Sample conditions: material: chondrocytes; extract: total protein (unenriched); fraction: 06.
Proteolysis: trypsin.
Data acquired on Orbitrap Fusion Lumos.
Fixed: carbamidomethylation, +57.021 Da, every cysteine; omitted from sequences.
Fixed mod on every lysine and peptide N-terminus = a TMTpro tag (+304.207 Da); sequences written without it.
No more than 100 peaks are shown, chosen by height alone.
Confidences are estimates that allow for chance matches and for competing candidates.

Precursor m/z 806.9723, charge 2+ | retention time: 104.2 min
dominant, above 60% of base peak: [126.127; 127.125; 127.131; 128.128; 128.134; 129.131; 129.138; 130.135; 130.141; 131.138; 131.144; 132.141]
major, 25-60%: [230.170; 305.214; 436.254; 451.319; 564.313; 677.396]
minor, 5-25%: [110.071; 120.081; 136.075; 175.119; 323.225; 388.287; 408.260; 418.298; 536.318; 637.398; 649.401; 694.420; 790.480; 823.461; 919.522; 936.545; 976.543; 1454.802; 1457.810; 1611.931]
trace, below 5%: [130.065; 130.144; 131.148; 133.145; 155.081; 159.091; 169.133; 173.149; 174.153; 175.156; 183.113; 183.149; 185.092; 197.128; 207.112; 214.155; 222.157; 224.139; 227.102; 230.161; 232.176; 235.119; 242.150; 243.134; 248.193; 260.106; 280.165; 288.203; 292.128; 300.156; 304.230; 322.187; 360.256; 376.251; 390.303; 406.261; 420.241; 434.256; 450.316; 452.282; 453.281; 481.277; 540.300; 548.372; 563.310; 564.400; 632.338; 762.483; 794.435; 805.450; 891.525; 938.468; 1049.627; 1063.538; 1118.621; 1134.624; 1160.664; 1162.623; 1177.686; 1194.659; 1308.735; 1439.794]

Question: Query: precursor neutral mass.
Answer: Applying (m/z − 1.00728) × 2 yields 1611.930 Da.

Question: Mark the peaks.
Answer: 126.127: reporter ion | 127.125: reporter ion | 127.131: reporter ion | 128.128: reporter ion | 128.134: reporter ion | 129.131: reporter ion | 129.138: reporter ion | 130.135: reporter ion | 130.141: reporter ion | 130.144: reporter ion | 131.138: reporter ion | 131.144: reporter ion | 131.148: reporter ion | 132.141: reporter ion | 133.145: reporter ion | 159.091: W immonium | 214.155: QI-CO internal | 242.150: QI internal | 243.134: LE internal | 300.156: LEG internal | 305.214: whole tag | 408.260: a(1) | 436.254: b(1) | 451.319: y(1) | 536.318: a(2) | 564.313: b(2) | 637.398: y(2) | 649.401: a(3) | 677.396: b(3) | 694.420: y(3) | 762.483: a(4) | 790.480: b(4) | 805.450: y(4)-H2O | 823.461: y(4) | 891.525: a(5) | 919.522: b(5) | 936.545: y(5) | 976.543: b(6) | 1049.627: y(6) | 1134.624: a(7) | 1160.664: y(7)-NH3 | 1162.623: b(7) | 1177.686: y(7)

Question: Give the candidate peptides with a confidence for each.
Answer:
* MQILEGWK: 99%